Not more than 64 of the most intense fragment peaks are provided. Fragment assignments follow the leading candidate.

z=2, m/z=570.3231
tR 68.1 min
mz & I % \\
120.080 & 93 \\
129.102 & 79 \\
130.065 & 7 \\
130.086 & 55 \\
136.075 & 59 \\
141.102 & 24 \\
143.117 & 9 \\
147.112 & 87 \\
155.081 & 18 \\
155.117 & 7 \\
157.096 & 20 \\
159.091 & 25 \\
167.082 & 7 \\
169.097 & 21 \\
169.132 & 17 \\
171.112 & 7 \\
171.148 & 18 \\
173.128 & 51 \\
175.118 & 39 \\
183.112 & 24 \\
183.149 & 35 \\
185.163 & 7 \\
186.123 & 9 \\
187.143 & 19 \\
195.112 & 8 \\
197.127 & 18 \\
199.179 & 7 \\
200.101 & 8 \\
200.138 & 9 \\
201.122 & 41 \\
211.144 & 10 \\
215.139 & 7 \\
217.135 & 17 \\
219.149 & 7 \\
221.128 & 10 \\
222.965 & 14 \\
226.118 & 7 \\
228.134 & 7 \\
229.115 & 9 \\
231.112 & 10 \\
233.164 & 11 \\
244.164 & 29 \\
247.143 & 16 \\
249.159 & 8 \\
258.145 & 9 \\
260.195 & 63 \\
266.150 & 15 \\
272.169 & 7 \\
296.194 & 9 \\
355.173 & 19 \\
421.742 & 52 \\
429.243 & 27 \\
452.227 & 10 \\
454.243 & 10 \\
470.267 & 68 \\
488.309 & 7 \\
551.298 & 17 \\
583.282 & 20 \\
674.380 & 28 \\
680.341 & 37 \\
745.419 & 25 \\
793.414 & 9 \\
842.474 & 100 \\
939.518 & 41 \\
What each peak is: 147.112 (y1 +K), 260.195 (y2 +L), 488.309 (y4 +VE), 674.380 (y5 +W), 745.419 (y6 +A), 842.474 (y7 +P), 421.742 (y7++), 939.518 (y8 +P), 470.267 (y8++), 201.122 (b2 +IS), 129.102 (y1-H2O), 130.086 (y1-NH3), 183.112 (b2-H2O), 173.128 (a2), 141.102 (int(PA-CO)), 169.097 (int(PA)), 195.112 (int(PP)), 229.115 (int(VE)), 266.150 (int(PPA)), 355.173 (int(PAW)), 452.227 (int(PPAW)), 454.243 (int(PAWV)), 551.298 (int(PPAWV)), 583.282 (int(PAWVE)), 680.341 (int(PPAWVE)), 159.091 (W immonium)
Ranked matches:
  ISPPAWVELK 0.99
Modified residues: none | Error: -6.1 ppm | Matched intensity: 60% | Bonds covered: 7 of 9 | Protein match: Piwi-like protein 2 (Piwil2, Q8CDG1) | Residues: 634-643 | Taxon: Mus musculus | Observed mass: 1138.632 Da | Residues the ladder does not order: I1-S2, V7-E8

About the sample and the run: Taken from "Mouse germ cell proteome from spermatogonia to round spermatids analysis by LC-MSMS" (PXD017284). Sample origin: Mus musculus. Sample conditions: material: male germ cells; fraction: fraction 4. The digesting enzyme was trypsin. Acquisition: HCD on Q Exactive HF.